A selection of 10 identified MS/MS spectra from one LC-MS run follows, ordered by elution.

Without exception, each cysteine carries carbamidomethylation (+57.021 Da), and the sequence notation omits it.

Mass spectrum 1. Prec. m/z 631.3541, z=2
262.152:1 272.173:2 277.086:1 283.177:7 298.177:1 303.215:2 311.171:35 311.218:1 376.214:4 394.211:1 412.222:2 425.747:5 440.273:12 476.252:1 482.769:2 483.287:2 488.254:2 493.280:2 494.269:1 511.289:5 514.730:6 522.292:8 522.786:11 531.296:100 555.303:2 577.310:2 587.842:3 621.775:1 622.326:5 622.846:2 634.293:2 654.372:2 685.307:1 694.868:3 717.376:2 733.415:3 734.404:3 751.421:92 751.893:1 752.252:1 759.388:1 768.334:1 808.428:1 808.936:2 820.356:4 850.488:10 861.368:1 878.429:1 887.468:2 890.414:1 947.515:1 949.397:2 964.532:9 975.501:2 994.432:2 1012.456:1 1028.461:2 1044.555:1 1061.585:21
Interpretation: SLPNVPVDHKR (very high, 99%)
Observed mass: 1260.694 Da
Fragment assignments:
298.177	b3
303.215	y2
311.171	int PNV
376.214	y6++
394.211	b4-H2O
412.222	b4
425.747	y7++
440.273	y3
482.769	y8++
493.280	b5-H2O
511.289	b5
522.292	y9-H2O++
522.786	y9-NH3++
531.296	y9++
555.303	y4
577.310	int PVDHK
587.842	y10++
622.846	parent-NH3++
654.372	y5
733.415	y6-H2O
734.404	y6-NH3
751.421	y6
850.488	y7
947.515	y8-NH3
964.532	y8
1044.555	y9-NH3
1061.585	y9

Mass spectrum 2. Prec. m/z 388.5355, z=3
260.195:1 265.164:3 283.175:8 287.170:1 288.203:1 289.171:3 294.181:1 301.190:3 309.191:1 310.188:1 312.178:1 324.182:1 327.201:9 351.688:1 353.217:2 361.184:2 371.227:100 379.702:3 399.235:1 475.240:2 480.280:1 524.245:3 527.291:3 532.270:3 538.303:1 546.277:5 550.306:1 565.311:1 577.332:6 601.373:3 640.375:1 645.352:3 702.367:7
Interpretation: FSGGIGVAYHR (high, 90%)
Observed mass: 1162.585 Da
Fragment assignments:
312.178	y2
351.688	y6++
475.240	y3
546.277	y4
645.352	y5
702.367	y6
Apparently also in the isolation window: RLEQLYEGR (3+), giving y3 361.184, b3 399.235, y4 524.245, b4 527.291, b5 640.375

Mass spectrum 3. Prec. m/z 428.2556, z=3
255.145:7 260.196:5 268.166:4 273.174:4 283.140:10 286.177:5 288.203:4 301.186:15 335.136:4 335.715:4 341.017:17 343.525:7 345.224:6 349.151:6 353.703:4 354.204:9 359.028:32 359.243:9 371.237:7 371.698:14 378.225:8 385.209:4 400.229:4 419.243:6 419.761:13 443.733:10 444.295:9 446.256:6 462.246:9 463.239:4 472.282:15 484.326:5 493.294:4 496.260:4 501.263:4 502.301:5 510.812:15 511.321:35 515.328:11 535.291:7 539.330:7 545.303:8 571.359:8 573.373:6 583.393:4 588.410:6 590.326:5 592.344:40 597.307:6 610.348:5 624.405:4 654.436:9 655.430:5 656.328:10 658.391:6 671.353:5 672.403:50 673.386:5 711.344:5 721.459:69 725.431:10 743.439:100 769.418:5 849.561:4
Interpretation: VYGNKPLPIGPK (very high, 99%)
Observed mass: 1281.745 Da
Fragment assignments:
268.166	int PIG
301.186	y3
335.136	int YGN
502.301	y10-NH3++
510.812	y10++
511.321	y5
592.344	y11++
624.405	y6
721.459	y7
849.561	y8
Apparently also in the isolation window: KGTAPSNLAVIGR (3+), giving y3 345.224, y4 444.295, y5 515.328, b8 769.418

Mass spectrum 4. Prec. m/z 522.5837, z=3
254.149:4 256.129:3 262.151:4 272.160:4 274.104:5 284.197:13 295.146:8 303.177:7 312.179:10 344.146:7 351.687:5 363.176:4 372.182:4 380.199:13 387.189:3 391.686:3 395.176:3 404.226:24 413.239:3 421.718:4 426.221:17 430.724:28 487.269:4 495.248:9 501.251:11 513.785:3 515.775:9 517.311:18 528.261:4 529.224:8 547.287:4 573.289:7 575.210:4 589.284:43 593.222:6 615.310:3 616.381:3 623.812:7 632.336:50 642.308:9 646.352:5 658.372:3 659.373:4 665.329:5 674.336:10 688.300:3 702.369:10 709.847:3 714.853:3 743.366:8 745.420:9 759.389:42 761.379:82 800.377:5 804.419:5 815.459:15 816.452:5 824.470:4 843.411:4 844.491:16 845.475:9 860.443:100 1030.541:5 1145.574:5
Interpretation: M[Oxidation]ATTDGLTGLYNHR (very high, 99%)
Species: Myxococcus xanthus
Observed mass: 1564.729 Da
Fragment assignments:
254.149	int GLT-H2O
256.129	b3-CH4SO
272.160	int GLT
274.104	int TDG
295.146	y4++
312.179	y2
351.687	y5++
380.199	y6++
387.189	int TDGL
421.718	y7-H2O++
426.221	y3
430.724	y7++
487.269	y8++
501.251	parent-CH4SO+++
515.775	y9++
529.224	b6-CH4SO
573.289	y10++
575.210	b6-H2O
589.284	y4
593.222	b6
623.812	y11++
642.308	b7-CH4SO
665.329	y12-H2O++
674.336	y12++
688.300	b7-H2O
702.369	y5
759.389	y6
800.377	b9-CH4SO
843.411	y7-NH3
860.443	y7
1030.541	y9
1145.574	y10
Apparently also in the isolation window: ALVEDITAGR (2+), giving b3 284.197, y3 303.177, y4 404.226, b4 413.239, y5 517.311, y6 632.336, y7 761.379

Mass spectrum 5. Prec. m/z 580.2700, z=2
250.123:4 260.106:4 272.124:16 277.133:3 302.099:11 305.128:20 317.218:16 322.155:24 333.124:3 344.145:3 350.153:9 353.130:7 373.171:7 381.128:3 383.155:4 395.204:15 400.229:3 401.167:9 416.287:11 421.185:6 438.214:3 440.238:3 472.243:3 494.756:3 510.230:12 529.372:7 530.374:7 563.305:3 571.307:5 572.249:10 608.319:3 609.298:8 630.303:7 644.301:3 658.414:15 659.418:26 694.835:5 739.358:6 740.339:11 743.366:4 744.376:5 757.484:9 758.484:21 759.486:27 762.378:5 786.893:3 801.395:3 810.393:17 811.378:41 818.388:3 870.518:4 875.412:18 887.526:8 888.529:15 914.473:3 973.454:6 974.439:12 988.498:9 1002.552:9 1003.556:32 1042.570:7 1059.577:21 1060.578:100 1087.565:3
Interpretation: WYAMVNGYR (high, 90%)
Species: Myxococcus xanthus
Observed mass: 1158.525 Da
Fragment assignments:
322.155	a2
350.153	b2
395.204	y3
421.185	b3
608.319	y5
739.358	y6
810.393	y7
973.454	y8

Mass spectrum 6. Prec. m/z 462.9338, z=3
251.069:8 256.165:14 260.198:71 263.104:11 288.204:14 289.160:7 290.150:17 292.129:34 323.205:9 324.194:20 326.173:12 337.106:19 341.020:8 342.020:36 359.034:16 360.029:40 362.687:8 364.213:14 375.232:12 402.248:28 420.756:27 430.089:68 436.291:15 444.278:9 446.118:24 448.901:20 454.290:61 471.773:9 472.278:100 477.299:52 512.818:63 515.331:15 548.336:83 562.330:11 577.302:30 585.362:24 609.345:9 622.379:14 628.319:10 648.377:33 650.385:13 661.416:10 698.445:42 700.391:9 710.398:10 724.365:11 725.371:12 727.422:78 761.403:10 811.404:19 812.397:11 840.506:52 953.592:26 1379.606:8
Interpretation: SGFAALIGRPNVGK (high, 90%)
Species: Myxococcus xanthus
Observed mass: 1385.780 Da
Fragment assignments:
256.165	int AAL
290.150	int FAA
292.129	b3
364.213	y7++
420.756	y8++
477.299	y9++
512.818	y10++
548.336	y11++
650.385	y13++
710.398	y7-NH3
727.422	y7
840.506	y8
953.592	y9

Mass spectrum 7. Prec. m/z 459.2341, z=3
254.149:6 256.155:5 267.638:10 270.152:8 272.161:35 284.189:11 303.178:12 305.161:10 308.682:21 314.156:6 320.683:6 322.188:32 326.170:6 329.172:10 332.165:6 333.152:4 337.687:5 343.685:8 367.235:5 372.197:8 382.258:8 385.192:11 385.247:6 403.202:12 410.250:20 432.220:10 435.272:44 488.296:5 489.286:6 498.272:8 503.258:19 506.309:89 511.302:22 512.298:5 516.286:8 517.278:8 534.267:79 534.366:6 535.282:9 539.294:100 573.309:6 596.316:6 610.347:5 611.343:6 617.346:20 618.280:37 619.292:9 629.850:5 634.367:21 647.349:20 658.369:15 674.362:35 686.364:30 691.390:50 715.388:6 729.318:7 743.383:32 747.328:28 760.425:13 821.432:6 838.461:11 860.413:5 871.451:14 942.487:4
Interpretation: IALSMIEDAEQR (high, 90%)
Observed mass: 1374.680 Da
Fragment assignments:
303.178	y2
367.235	b4-H2O
385.247	b4
432.220	y3
498.272	b5-H2O
503.258	y4
516.286	b5
618.280	y5
729.318	y6-H2O
747.328	y6
860.413	y7

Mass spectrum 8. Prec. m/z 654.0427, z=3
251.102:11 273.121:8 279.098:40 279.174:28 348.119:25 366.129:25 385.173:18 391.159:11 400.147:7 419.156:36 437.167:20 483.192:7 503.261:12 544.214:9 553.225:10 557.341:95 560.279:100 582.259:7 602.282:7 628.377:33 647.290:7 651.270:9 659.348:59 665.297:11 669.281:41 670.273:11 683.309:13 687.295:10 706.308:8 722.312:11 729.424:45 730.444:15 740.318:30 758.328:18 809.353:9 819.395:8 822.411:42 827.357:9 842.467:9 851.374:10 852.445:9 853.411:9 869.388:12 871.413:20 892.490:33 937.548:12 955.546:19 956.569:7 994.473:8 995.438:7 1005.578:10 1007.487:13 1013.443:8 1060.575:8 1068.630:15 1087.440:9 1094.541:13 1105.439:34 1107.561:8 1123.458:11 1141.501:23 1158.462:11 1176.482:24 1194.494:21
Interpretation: VVDDLKATILYTAPTALR (high, 90%)
Species: Myxococcus xanthus
Observed mass: 1959.106 Da
Fragment assignments:
279.174	y5++
557.341	y5
628.377	y6
729.424	y7
842.467	b8
892.490	y8
955.546	b9
1005.578	y9
1068.630	b10
Apparently also in the isolation window: NAHSATTWSGQYVGGAEAR (3+), giving y6 560.279, b6 582.259, y7 659.348, b7 683.309, y8 822.411, b8 869.388, y10 1007.487, b10 1013.443, b11 1141.501

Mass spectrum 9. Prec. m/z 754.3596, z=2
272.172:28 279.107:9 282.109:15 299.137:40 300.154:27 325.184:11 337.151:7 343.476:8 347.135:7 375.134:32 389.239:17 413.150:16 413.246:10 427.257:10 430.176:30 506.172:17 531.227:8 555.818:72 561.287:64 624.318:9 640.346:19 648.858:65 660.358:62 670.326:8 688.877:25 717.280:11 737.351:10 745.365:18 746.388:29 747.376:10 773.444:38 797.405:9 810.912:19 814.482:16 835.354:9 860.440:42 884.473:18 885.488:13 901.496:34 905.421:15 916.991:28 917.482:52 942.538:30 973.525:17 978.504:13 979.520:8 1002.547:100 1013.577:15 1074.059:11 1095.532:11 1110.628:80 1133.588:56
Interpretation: AGDMMTQIVGDLEK (very high, 99%)
Observed mass: 1506.705 Da
Fragment assignments:
375.134	b4
389.239	y3
506.172	b5
561.287	y5
660.358	y6
773.444	y7
884.473	y8-NH3
901.496	y8
1002.547	y9
1133.588	y10

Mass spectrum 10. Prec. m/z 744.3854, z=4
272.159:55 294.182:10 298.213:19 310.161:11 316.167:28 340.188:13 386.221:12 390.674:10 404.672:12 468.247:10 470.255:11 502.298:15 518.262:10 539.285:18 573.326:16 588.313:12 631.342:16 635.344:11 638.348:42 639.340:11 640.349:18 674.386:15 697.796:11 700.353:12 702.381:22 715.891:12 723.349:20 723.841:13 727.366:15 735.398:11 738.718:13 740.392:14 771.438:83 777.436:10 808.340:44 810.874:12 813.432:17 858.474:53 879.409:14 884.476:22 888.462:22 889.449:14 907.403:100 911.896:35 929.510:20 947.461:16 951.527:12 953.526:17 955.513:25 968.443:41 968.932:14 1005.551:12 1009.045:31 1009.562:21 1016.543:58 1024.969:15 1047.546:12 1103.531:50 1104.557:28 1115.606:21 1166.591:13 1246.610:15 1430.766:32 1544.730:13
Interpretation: HHAEEGFVPLEQAVPFAVSASPTALVDR (high, 90%)
Species: Myxococcus xanthus
Observed mass: 2973.512 Da
Fragment assignments:
316.167	int PFA
340.188	int PLE
386.221	y7++
404.672	b7++
468.247	int PLEQ
502.298	y4
539.285	int PLEQA
573.326	y5
638.348	int PLEQAV
674.386	y6
715.891	y14++
723.349	b13++
771.438	y7
808.340	b7
858.474	y8
879.409	a8
907.403	b8
929.510	y9
1016.543	y10
1115.606	y11
1430.766	y14
1544.730	b14

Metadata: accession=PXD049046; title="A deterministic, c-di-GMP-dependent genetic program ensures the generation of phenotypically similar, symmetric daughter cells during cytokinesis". Source organism: Myxococcus xanthus. Conditions of this sample: material: cells; treatment: biotin 100 µM and cephalexin 35 µg/ml; time: 4 h; medium: 1% CTT liquid medium; extract: streptavidin enrichment of biotinylated proteins, on-bead tryptic digest. The sample was digested using trypsin. The peptide ions were fragmented by HCD; the mass spectrometer was Orbitrap Exploris 480.